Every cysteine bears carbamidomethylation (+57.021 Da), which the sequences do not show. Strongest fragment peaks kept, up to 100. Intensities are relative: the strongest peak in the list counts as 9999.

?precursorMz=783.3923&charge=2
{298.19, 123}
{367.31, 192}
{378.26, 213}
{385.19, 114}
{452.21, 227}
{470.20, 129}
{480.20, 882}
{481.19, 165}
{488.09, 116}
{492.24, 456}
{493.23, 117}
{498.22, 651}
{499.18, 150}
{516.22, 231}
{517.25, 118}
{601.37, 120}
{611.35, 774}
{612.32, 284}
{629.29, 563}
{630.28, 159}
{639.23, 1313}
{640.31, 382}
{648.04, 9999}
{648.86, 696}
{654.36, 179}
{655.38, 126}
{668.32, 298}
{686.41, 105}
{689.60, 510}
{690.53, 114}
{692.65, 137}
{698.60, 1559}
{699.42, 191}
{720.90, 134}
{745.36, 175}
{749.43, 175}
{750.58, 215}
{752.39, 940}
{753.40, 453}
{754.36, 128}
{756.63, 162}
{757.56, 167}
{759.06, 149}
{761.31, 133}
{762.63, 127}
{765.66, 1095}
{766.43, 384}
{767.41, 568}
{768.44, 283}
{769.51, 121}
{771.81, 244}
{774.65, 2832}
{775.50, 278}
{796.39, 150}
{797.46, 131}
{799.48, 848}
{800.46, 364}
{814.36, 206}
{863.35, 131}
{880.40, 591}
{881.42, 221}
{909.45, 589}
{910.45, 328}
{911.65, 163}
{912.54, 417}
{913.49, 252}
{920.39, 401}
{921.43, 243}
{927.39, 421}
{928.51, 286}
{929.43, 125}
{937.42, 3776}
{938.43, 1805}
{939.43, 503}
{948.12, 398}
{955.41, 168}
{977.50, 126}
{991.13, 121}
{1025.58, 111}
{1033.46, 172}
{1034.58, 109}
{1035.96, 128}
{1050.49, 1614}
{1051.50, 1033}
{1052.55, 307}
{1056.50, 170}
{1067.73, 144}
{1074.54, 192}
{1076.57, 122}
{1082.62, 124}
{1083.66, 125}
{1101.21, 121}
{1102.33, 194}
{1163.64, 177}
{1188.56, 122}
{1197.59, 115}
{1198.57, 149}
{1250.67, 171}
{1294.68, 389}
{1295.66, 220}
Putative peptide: EGESLLGQIFNGSSK
Confidence in the match: almost certain, 99%
Calculated monoisotopic mass: 1564.7733 Da | Cleavages seen: 7 of 14 | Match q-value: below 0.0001 | Observed mass: 1564.770 Da | Order not shown by the fragments: E1-L5, G12-K15
Peak identities:
- y9, 937.42
- parent-H2O++, 774.65
- y9 isotope, 938.43
- y10, 1050.49
- y6, 639.23
- y10 isotope, 1051.50
- y7, 752.39
- b6-H2O, 611.35
- b5-H2O, 498.22
- y8, 880.40
- b9-H2O, 909.45
- b6, 629.29
- y5, 492.24
- y7 isotope, 753.40
- b9, 927.39
- y9-NH3, 920.39
- y6 isotope, 640.31
- b7-H2O, 668.32
- b9 isotope, 928.51
- b6-H2O isotope, 612.32
- y9-NH3 isotope, 921.43
- b5, 516.22
- y8 isotope, 881.42
- y4, 378.26
- b8, 814.36
- b6 isotope, 630.28
- b5-H2O isotope, 499.18
- y5 isotope, 493.23

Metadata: Sample organism: Magallana gigas. Peptides were produced with trypsin as the protease. Fragment tolerance: 0.5 m/z.